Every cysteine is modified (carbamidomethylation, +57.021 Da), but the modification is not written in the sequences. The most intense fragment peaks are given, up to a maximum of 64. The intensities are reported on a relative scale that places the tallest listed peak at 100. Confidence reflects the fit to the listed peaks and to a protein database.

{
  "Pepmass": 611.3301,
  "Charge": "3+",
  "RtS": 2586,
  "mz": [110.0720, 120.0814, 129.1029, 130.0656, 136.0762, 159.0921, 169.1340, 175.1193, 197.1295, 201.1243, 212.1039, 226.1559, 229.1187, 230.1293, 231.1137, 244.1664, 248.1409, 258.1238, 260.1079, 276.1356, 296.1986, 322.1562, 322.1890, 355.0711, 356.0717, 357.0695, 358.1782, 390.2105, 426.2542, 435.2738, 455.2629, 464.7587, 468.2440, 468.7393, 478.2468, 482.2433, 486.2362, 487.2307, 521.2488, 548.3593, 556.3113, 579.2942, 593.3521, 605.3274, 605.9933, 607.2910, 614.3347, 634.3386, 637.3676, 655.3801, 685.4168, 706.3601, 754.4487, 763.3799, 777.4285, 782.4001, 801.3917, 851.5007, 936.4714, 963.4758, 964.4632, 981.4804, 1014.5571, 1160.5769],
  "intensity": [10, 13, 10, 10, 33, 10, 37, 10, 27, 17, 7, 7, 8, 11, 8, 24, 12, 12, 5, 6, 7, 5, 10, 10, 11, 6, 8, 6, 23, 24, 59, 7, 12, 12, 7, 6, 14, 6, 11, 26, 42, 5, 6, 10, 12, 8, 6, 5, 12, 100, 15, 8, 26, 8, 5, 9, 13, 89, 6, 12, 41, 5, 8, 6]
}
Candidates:
#1 QFVEKWYPVVTPNPK - confident
Modifications: none
Chemical formula: C89H130N20O22
Calculated monoisotopic mass: 1830.9669 Da
Precursor error: +0.9 ppm
Explained intensity: 72%
Backbone bonds with an ion: 8 of 14
From protein: Disabled homolog 2-interacting protein (DAB2IP, Q5VWQ8)
Species: Homo sapiens
Order not shown by the fragments: Q1-F2, V3-W6, P12-N13, P14-K15
Identified fragments: [(120.0814, "Imm-F"), (129.1029, "y1-H2O"), (136.0762, "Imm-Y"), (159.0921, "Imm-W"), (169.1340, "PV-CO internal"), (197.1295, "PV internal"), (201.1243, "VT internal"), (212.1039, "PN internal"), (226.1559, "y2-H2O"), (229.1187, "VE internal"), (244.1664, "y2"), (248.1409, "a2"), (258.1238, "b2-H2O"), (276.1356, "b2"), (296.1986, "PVV internal"), (358.1782, "b3-NH3"), (426.2542, "y8++"), (455.2629, "y4"), (478.2468, "KWY internal"), (482.2433, "b7-H2O++"), (486.2362, "b4-H2O"), (556.3113, "y5"), (605.3274, "precursor-H2O+++"), (607.2910, "EKWY internal"), (614.3347, "b5-H2O"), (637.3676, "y6-H2O"), (655.3801, "y6"), (754.4487, "y7"), (801.3917, "b6-NH3"), (851.5007, "y8"), (963.4758, "b7-H2O"), (964.4632, "b7-NH3"), (981.4804, "b7"), (1014.5571, "y9"), (1160.5769, "b9-NH3")]

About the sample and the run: Material from Homo sapiens was analysed. The sample was digested using trypsin. Method used for fragmentation: HCD.